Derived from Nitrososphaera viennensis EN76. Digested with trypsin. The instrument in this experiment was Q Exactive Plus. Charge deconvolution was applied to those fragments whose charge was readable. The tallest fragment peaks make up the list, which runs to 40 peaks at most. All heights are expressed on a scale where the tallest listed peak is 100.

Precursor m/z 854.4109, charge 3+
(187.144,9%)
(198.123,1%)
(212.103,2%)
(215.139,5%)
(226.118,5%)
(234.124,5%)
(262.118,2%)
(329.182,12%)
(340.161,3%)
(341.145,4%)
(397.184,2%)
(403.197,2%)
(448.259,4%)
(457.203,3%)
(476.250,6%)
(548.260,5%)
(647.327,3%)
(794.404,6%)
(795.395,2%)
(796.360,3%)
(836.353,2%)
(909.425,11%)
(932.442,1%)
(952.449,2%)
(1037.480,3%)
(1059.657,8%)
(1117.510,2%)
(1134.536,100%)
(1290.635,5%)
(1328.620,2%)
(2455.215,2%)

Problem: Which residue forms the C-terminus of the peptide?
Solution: The residue is arginine (R).

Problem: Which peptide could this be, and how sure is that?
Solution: TLNFPASSNPNQGVPQDFVNQMR (confident)

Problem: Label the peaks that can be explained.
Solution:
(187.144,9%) a2
(198.123,1%) int PQ-CO
(212.103,2%) int NP
(215.139,5%) b2
(226.118,5%) int PQ
(234.124,5%) int NF-CO
(262.118,2%) int NF
(329.182,12%) b3
(340.161,3%) int PNQ
(341.145,4%) int PQD
(397.184,2%) int PNQG
(403.197,2%) int FPAS
(448.259,4%) a4
(457.203,3%) int PASSN
(476.250,6%) b4
(548.260,5%) y4
(647.327,3%) y5
(794.404,6%) y6
(795.395,2%) ?
(796.360,3%) ?
(836.353,2%) ?
(909.425,11%) y7
(932.442,1%) b9
(952.449,2%) ?
(1037.480,3%) y8
(1059.657,8%) ?
(1117.510,2%) y9-NH3
(1134.536,100%) y9
(1290.635,5%) y11
(1328.620,2%) b13
(2455.215,2%) ?

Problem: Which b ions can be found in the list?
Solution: b2, b3, b4, b9 and b13.